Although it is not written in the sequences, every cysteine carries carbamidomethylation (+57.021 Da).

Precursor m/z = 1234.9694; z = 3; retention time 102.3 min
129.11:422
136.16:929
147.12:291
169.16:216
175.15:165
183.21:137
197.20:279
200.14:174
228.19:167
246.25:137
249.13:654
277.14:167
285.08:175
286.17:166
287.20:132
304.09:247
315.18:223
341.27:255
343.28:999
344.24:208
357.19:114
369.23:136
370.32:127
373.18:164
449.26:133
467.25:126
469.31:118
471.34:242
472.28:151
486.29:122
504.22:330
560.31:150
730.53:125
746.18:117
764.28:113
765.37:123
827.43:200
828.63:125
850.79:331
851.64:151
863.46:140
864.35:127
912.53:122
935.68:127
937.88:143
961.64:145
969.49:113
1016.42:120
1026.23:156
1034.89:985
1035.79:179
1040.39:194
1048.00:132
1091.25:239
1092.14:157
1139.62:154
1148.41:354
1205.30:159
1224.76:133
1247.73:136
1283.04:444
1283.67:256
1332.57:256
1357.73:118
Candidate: YLDGMSDEEVVGLNIPTGIPLRYDLDENLKPVK (0.90)
Elemental formula: C165H264N40O54S | Precursor mass error: +0.0 ppm | Explained intensity: 51% | Backbone bonds with an ion: 14 of 32 | Organism: Mycolicibacterium smegmatis | Residues whose order the peaks leave open: Y1-L2, D3-G4, M5-E9, V11-L13, P16-T17, G18-I19, P20-D26, E27-L29
Matched peaks:
129.11:422 y1-18
136.16:929 Imm-Y
147.12:291 y1
169.16:216 ?
175.15:165 ?
183.21:137 ?
197.20:279 ?
200.14:174 ?
228.19:167 y2-18
246.25:137 y2
249.13:654 a2
277.14:167 b2
285.08:175 ?
286.17:166 ?
287.20:132 ?
304.09:247 ?
315.18:223 ?
341.27:255 ?
343.28:999 y3
344.24:208 ?
357.19:114 ?
369.23:136 ?
370.32:127 ?
373.18:164 ?
449.26:133 b4
467.25:126 ?
469.31:118 ?
471.34:242 y4
472.28:151 ?
486.29:122 ?
504.22:330 ?
560.31:150 ?
730.53:125 ?
746.18:117 ?
764.28:113 b7-18
765.37:123 ?
827.43:200 y7
828.63:125 ?
850.79:331 y14^2
851.64:151 ?
863.46:140 ?
864.35:127 ?
912.53:122 ?
935.68:127 y16^2
937.88:143 ?
961.64:145 ?
969.49:113 ?
1016.42:120 ?
1026.23:156 ?
1034.89:985 y18^2
1035.79:179 ?
1040.39:194 b9
1048.00:132 ?
1091.25:239 y19^2
1092.14:157 ?
1139.62:154 ?
1148.41:354 y20^2
1205.30:159 ?
1224.76:133 ?
1247.73:136 ?
1283.04:444 y23^2
1283.67:256 ?
1332.57:256 y24^2
1357.73:118 ?

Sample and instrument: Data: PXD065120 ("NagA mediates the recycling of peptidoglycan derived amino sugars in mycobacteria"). In terms of species, the sample is from Mycolicibacterium smegmatis. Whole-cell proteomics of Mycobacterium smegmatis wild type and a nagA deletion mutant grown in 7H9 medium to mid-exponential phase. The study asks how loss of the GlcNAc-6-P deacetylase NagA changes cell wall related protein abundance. Conditions of this sample: material: whole cells; medium: Middlebrook 7H9; time: mid-exponential phase (OD600 0.8); genotype: wild type. Protease used: trypsin. The mass spectrometer used for acquisition was Orbitrap Fusion. MS2 resolution: low (0.5 m/z tolerance).